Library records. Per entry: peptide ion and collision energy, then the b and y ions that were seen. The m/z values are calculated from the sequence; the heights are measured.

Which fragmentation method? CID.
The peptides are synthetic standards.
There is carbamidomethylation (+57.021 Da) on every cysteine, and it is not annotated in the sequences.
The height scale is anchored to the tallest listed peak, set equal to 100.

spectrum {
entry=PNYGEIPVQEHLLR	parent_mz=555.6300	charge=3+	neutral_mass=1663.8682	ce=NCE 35
Ion m/z | Height | annotation
175.119 | 3 | y1
201.147 | 2 | y3^2+
212.103 | 28 | b2
269.677 | 3 | y4^2+
288.203 | 7 | y2
334.198 | 2 | y5^2+
375.166 | 16 | b3
398.227 | 6 | y6^2+
401.287 | 10 | y3
432.188 | 4 | b4
447.761 | 6 | y7^2+
496.288 | 100 | y8^2+
538.346 | 29 | y4
561.230 | 5 | b5
617.351 | 13 | y10^2+
632.801 | 5 | b11^2+
645.862 | 42 | y11^2+
667.389 | 23 | y5
674.314 | 31 | b6
689.344 | 5 | b12^2+
727.394 | 85 | y12^2+
745.886 | 3 | b13^2+
771.367 | 4 | b7
784.415 | 45 | y13^2+
795.447 | 31 | y6
870.436 | 4 | b8
894.516 | 7 | y7
991.568 | 52 | y8
998.494 | 1 | b9
1104.652 | 2 | y9
1127.537 | 1 | b10
}

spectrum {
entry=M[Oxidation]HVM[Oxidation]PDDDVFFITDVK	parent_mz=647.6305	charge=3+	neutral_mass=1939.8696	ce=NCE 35
Ion m/z | Height | annotation
246.181 | 11 | y2
288.174 | 2 | y5^2+
314.633 | 2 | b5^2+
361.208 | 24 | y3
372.146 | 1 | b6^2+
384.170 | 1 | b3
429.660 | 2 | b7^2+
435.242 | 58 | y7^2+
462.256 | 32 | y4
484.776 | 5 | y8^2+
487.173 | 16 | b8^2+
531.205 | 10 | b4
536.707 | 68 | b9^2+
542.290 | 6 | y9^2+
575.340 | 54 | y5
599.803 | 2 | y10^2+
610.242 | 100 | b10^2+
628.258 | 10 | b5
657.317 | 9 | y11^2+
683.776 | 68 | b11^2+
705.843 | 5 | y12^2+
722.408 | 77 | y6
740.318 | 51 | b12^2+
743.285 | 4 | b6
779.361 | 1 | y13^2+
790.842 | 51 | b13^2+
828.895 | 2 | y14^2+
848.355 | 17 | b14^2+
858.312 | 3 | b7
869.477 | 97 | y7
897.424 | 4 | y15^2+
897.889 | 41 | b15^2+
968.545 | 2 | y8
973.339 | 30 | b8
1072.407 | 49 | b9
1083.572 | 3 | y9
1198.599 | 1 | y10
1219.476 | 4 | b10
}

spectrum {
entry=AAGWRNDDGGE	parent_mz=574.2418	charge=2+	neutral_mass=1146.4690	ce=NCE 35
Ion m/z | Height | annotation
200.103 | 3 | b3
205.082 | 8 | y2
262.103 | 8 | y3
377.130 | 7 | y4
386.182 | 7 | b4
443.694 | 3 | b8^2+
472.204 | 6 | b9^2+
474.694 | 10 | y8^2+
492.157 | 14 | y5
500.715 | 21 | b10^2+
503.205 | 100 | y9^2+
538.723 | 17 | y10^2+
542.283 | 27 | b5
606.200 | 11 | y6
656.326 | 6 | b6
762.301 | 36 | y7
771.353 | 17 | b7
886.380 | 28 | b8
943.402 | 24 | b9
948.381 | 9 | y8
1000.423 | 26 | b10
1005.402 | 34 | y9
1076.439 | 1 | y10
}

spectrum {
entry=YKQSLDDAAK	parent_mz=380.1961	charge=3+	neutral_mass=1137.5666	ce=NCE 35
Ion m/z | Height | annotation
147.113 | 3 | y1
202.611 | 2 | y4^2+
218.150 | 4 | y2
254.132 | 3 | b4^2+
260.124 | 7 | y5^2+
289.187 | 17 | y3
292.166 | 6 | b2
310.674 | 38 | b5^2+
316.666 | 4 | y6^2+
360.182 | 4 | y7^2+
368.187 | 35 | b6^2+
404.214 | 24 | y4
420.224 | 2 | b3
424.211 | 4 | y8^2+
425.701 | 9 | b7^2+
488.259 | 20 | y9^2+
507.256 | 8 | b4
519.241 | 100 | y5
620.340 | 5 | b5
632.325 | 2 | y6
735.367 | 1 | b6
}

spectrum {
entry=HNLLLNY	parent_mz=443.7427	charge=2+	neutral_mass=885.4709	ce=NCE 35
Ion m/z | Height | annotation
182.081 | 47 | y1
296.124 | 60 | y2
353.206 | 6 | b6^2+
365.193 | 4 | b3
409.208 | 16 | y3
478.277 | 48 | b4
522.292 | 2 | y4
591.361 | 83 | b5
705.404 | 100 | b6
}

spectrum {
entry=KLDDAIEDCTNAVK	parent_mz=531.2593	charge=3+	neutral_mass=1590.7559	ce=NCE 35
Ion m/z | Height | annotation
216.134 | 7 | y4^2+
242.186 | 7 | b2
246.181 | 22 | y2
317.218 | 11 | y3
328.684 | 30 | b6^2+
346.673 | 15 | y6^2+
357.213 | 7 | b3
393.206 | 48 | b7^2+
404.187 | 70 | y7^2+
431.261 | 30 | y4
450.719 | 26 | b8^2+
468.708 | 85 | y8^2+
472.240 | 11 | b4
525.250 | 56 | y9^2+
543.277 | 63 | b5
560.769 | 19 | y10^2+
581.258 | 7 | b10^2+
618.282 | 7 | y11^2+
638.280 | 11 | b11^2+
656.361 | 100 | b6
673.798 | 56 | b12^2+
675.796 | 37 | y12^2+
692.340 | 26 | y6
723.332 | 89 | b13^2+
732.338 | 15 | y13^2+
785.404 | 44 | b7
807.367 | 44 | y7
900.431 | 11 | b8
936.409 | 15 | y8
}

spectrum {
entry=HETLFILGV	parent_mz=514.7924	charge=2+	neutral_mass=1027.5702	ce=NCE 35
Ion m/z | Height | annotation
175.108 | 18 | y2
288.192 | 25 | y3
371.200 | 5 | b6^2+
401.276 | 8 | y4
427.742 | 56 | b7^2+
456.253 | 100 | b8^2+
481.241 | 2 | b4
548.344 | 2 | y5
628.309 | 9 | b5
741.393 | 52 | b6
854.477 | 62 | b7
911.499 | 15 | b8
}

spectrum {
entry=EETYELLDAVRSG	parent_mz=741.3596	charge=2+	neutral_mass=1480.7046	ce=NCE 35
Ion m/z | Height | annotation
259.092 | 2 | b2
302.656 | 2 | y6^2+
319.172 | 48 | y3
360.140 | 2 | b3
418.241 | 17 | y4
480.261 | 3 | y9^2+
489.278 | 23 | y5
523.203 | 4 | b4
561.793 | 2 | y10^2+
604.305 | 56 | y6
612.317 | 4 | y11^2+
652.246 | 12 | b5
660.328 | 100 | b11^2+
676.838 | 5 | y12^2+
703.844 | 32 | b12^2+
717.389 | 30 | y7
765.330 | 9 | b6
830.473 | 27 | y8
878.414 | 16 | b7
959.516 | 16 | y9
993.441 | 10 | b8
1064.478 | 13 | b9
1122.579 | 5 | y10
1163.547 | 43 | b10
1223.627 | 7 | y11
1319.648 | 3 | b11
}

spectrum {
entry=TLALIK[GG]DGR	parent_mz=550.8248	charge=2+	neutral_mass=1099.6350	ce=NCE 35
Ion m/z | Height | annotation
175.119 | 2 | y1
215.139 | 30 | b2
232.140 | 26 | y2
286.176 | 45 | b3
347.167 | 30 | y3
351.698 | 11 | y5^2+
399.260 | 32 | b4
408.240 | 12 | y6^2+
435.258 | 3 | b7^2+
443.759 | 84 | y7^2+
500.301 | 7 | y8^2+
512.344 | 25 | b5
589.305 | 100 | y4
702.389 | 83 | y5
754.482 | 16 | b6
815.473 | 42 | y6
869.509 | 20 | b7
886.510 | 66 | y7
926.531 | 3 | b8
}

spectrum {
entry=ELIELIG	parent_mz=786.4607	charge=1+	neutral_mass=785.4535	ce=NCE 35
Ion m/z | Height | annotation
356.218 | 4 | b3
431.250 | 2 | y4
485.261 | 8 | b4
598.345 | 42 | b5
711.429 | 100 | b6
}

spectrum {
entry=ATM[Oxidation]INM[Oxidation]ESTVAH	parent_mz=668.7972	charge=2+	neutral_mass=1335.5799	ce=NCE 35
Ion m/z | Height | annotation
227.114 | 7 | y2
320.127 | 17 | b3
326.182 | 7 | y3
427.230 | 12 | y4
433.212 | 13 | b4
514.262 | 19 | y5
547.254 | 8 | b5
582.755 | 100 | y10^2+
633.279 | 16 | y11^2+
643.305 | 16 | y6
694.290 | 5 | b6
790.340 | 20 | y7
823.332 | 11 | b7
904.383 | 77 | y8
910.365 | 7 | b8
1011.412 | 5 | b9
1017.467 | 41 | y9
1110.481 | 7 | b10
1164.502 | 7 | y10
1181.518 | 5 | b11
}

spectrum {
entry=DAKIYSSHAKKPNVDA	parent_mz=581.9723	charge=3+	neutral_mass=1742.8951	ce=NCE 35
Ion m/z | Height | annotation
187.071 | 2 | b2
205.082 | 1 | y2
315.166 | 4 | b3
386.222 | 1 | y7^2+
421.740 | 2 | y8^2+
428.250 | 13 | b4
451.722 | 13 | b8^2+
487.241 | 7 | b9^2+
490.270 | 12 | y9^2+
515.246 | 12 | y5
533.786 | 5 | y10^2+
551.288 | 3 | b10^2+
591.314 | 3 | b5
615.336 | 4 | b11^2+
643.341 | 7 | y6
658.833 | 44 | y12^2+
663.862 | 2 | b12^2+
678.346 | 2 | b6
715.375 | 100 | y13^2+
720.883 | 5 | b13^2+
765.378 | 3 | b7
770.418 | 9 | b14^2+
771.436 | 12 | y7
779.423 | 19 | y14^2+
827.931 | 3 | b15^2+
842.473 | 10 | y8
902.437 | 2 | b8
}

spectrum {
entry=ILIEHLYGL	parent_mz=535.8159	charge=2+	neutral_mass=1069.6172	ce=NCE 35
Ion m/z | Height | annotation
189.123 | 18 | y2
227.175 | 29 | b2
340.259 | 4 | b3
352.187 | 10 | y3
422.732 | 10 | y7^2+
441.758 | 2 | b7^2+
465.271 | 3 | y4
469.302 | 5 | b4
470.269 | 13 | b8^2+
479.274 | 6 | y8^2+
602.330 | 7 | y5
606.361 | 4 | b5
719.445 | 18 | b6
731.372 | 17 | y6
844.456 | 100 | y7
882.508 | 55 | b7
939.530 | 17 | b8
957.540 | 9 | y8
}